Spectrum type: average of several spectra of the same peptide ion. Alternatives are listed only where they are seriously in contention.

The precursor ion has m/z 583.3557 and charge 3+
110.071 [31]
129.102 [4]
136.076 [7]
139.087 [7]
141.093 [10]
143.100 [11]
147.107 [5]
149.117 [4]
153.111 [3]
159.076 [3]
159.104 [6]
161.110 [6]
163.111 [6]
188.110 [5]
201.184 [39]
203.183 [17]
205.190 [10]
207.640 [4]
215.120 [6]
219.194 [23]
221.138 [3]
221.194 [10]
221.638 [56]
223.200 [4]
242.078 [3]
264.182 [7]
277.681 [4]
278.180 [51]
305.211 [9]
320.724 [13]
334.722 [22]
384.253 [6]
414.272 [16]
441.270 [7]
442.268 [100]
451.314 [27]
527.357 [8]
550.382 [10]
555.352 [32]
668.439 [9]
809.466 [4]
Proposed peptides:
1) [iTRAQ8plex]-HIIVATGSDVK[iTRAQ8plex], 0.99
Explained intensity: 63%
Order taken from the database: A5-T6, G7-D9
Peak assignments: 110.071 immonium H | 159.076 int TG | 221.638 b1++ | 278.180 b2++ | 305.211 tag ion | 334.722 b3++ | 384.253 b4++ | 414.272 a1+ | 442.268 b1+ | 451.314 y1+ | 527.357 a2+ | 550.382 y2+ | 555.352 b2+ | 668.439 b3+ | 809.466 y5+

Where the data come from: Origin (species): Arabidopsis thaliana. Fragmentation was done with HCD.